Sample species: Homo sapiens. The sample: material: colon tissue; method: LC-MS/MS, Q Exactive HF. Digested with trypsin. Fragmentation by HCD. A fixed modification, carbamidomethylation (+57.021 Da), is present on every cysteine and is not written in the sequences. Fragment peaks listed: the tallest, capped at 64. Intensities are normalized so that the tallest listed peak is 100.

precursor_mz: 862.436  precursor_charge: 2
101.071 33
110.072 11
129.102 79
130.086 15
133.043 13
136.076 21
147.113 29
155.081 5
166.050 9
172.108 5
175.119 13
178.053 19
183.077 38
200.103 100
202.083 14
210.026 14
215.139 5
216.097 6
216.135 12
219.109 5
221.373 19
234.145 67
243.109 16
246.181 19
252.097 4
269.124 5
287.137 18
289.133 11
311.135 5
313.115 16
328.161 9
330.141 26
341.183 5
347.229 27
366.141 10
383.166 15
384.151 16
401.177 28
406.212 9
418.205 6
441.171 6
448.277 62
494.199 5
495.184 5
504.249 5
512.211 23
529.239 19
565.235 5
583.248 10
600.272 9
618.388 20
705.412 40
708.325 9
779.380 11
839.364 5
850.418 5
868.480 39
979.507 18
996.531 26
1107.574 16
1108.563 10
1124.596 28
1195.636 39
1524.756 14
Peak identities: 101.071 -> imm(Q) | 129.102 -> y1-H2O | 130.086 -> y1-NH3 | 136.076 -> imm(Y) | 147.113 -> y1 | 172.108 -> a2 | 183.077 -> b2-NH3 | 200.103 -> b2 | 202.083 -> internal-SN | 215.139 -> internal-IT | 216.097 -> internal-QS | 216.135 -> y2-H2O | 234.145 -> y2 | 243.109 -> internal-NQ | 269.124 -> b3-H2O | 287.137 -> b3 | 328.161 -> internal-QAQ | 330.141 -> internal-QSN | 347.229 -> y3 | 383.166 -> b4-H2O | 384.151 -> b4-NH3 | 401.177 -> b4 | 448.277 -> y4 | 512.211 -> b5-NH3 | 529.239 -> b5 | 583.248 -> b6-NH3 | 600.272 -> b6 | 618.388 -> y6 | 705.412 -> y7 | 839.364 -> b8-NH3 | 868.480 -> y8 | 979.507 -> y9-NH3 | 996.531 -> y9 | 1107.574 -> y10-NH3 | 1124.596 -> y10 | 1195.636 -> y11 | 1524.756 -> y14
Proposed peptide: AQSNQAQQYSGITLSK
How sure: 0.99
PTMs: none
Monoisotopic mass: 1722.8537 Da
Bond coverage: 13 of 15
From protein: Myotubularin-related protein 11 (MTMR11, A4FU01)
Protein positions: 166-181
Order not shown by the fragments: A1-Q2, G11-I12